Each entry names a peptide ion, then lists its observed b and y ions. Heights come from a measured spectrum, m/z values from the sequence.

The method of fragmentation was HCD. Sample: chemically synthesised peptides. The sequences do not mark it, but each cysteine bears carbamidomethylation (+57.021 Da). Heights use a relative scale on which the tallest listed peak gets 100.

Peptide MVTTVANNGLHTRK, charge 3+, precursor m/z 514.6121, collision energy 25
147.113:1 <y1>
231.116:15 <b2>
271.164:1 <y4++>
303.214:1 <y2>
332.164:2 <b3>
404.262:1 <y3>
413.238:1 <y7++>
433.212:1 <b4>
470.260:2 <y8++>
505.778:12 <y9++>
532.280:1 <b5>
541.320:1 <y4>
555.312:10 <y10++>
605.836:16 <y11++>
656.360:100 <y12++>
705.894:13 <y13++>
711.426:1 <y6>
825.469:1 <y7>
939.512:1 <y8>
1010.549:1 <y9>
1109.617:1 <y10>

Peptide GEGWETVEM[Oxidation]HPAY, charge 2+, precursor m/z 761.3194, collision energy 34
182.081:10 <y1>
187.071:88 <b2>
253.118:10 <y2>
350.171:100 <y3>
430.172:33 <b4>
487.230:56 <y4>
559.215:19 <b5>
634.265:36 <y5>
635.264:7 <b11++>
660.262:6 <b6>
759.331:3 <b7>
763.308:40 <y6>
862.376:31 <y7>
963.424:58 <y8>
1092.467:42 <y9>
1278.546:2 <y10>
1335.567:3 <y11>

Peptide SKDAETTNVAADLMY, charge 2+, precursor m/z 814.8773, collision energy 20
182.081:14 <y1>
216.134:6 <b2>
313.122:78 <y2>
331.161:2 <b3>
402.198:4 <b4>
426.206:8 <y3>
473.727:2 <b9++>
509.246:5 <b10++>
531.241:17 <b5>
541.233:7 <y4>
544.765:4 <b11++>
602.278:80 <b12++>
612.270:9 <y5>
632.289:11 <b6>
658.820:100 <b13++>
683.307:21 <y6>
724.340:55 <b14++>
733.336:9 <b7>
782.375:5 <y7>
847.379:8 <b8>
896.418:3 <y8>
946.448:41 <b9>
997.466:3 <y9>
1017.485:18 <b10>
1088.522:17 <b11>
1098.514:4 <y10>
1203.549:33 <b12>
1227.556:1 <y11>
1316.633:60 <b13>
1413.620:1 <y13>
1447.673:8 <b14>

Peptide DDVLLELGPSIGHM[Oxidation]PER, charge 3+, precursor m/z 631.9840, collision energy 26
175.119:3 <y1>
231.061:16 <b2>
330.130:64 <b3>
371.669:2 <y6++>
401.214:9 <y3>
428.211:3 <y7++>
443.214:28 <b4>
471.727:1 <y8++>
520.253:24 <y9++>
548.250:4 <y4>
548.764:83 <y10++>
556.298:11 <b5>
605.306:56 <y11++>
669.827:72 <y12++>
685.340:14 <b6>
726.369:100 <y13++>
742.330:15 <y6>
782.911:61 <y14++>
798.424:5 <b7>
832.445:8 <y15++>
855.414:4 <y7>
942.446:2 <y8>
1039.499:7 <y9>
1096.520:6 <y10>
1209.604:2 <y11>
1338.647:1 <y12>

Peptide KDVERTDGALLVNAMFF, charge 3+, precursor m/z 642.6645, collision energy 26
166.086:27 <y1>
313.155:48 <y2>
444.195:2 <y3>
543.283:4 <b10++>
599.825:12 <b11++>
649.359:16 <b12++>
706.381:30 <b13++>
741.899:100 <b14++>
807.419:92 <b15++>
880.954:21 <b16++>
1297.711:1 <b12>

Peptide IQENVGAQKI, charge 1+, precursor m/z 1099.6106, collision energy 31
242.150:38 <b2>
260.197:30 <y2>
371.193:18 <b3>
388.255:11 <y3>
459.293:22 <y4>
485.235:37 <b4>
516.314:100 <y5>
584.304:50 <b5>
615.382:48 <y6>
641.325:13 <b6>
712.362:32 <b7>
729.425:37 <y7>
840.421:27 <b8>
858.468:37 <y8>
968.516:17 <b9>
986.527:27 <y9>

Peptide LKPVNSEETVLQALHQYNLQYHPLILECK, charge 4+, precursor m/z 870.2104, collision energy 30
147.113:15 <y1>
242.186:29 <b2>
307.143:52 <y2>
436.186:14 <y3>
436.749:7 <y7++>
505.279:6 <y8++>
549.270:29 <y4>
652.665:6 <y15+++>
662.354:16 <y5>
761.927:7 <b14++>
764.403:6 <y12++>
775.438:7 <y6>
827.442:6 <y20+++>
845.935:7 <y13++>
861.125:6 <y21+++>
872.491:100 <y7>
894.486:5 <b16++>
904.139:5 <y22+++>
909.964:5 <y14++>
939.496:3 <b24+++>
976.164:10 <y24+++>
977.191:5 <b25+++>
978.493:20 <y15++>
1009.550:20 <y8>
1014.178:6 <y25+++>
1033.039:7 <b18++>
1035.036:13 <y16++>
1070.554:11 <y17++>
1097.584:9 <b10>
1134.583:11 <y18++>
1172.613:12 <y9>
1191.125:17 <y19++>
1240.660:6 <y20++>
1291.183:5 <y21++>
1300.672:6 <y10>
1303.672:5 <b22++>
1355.705:6 <y22++>
1413.756:6 <y11>
1520.763:8 <y25++>
1527.799:7 <y12>
1690.862:6 <y13>
1955.980:5 <y15>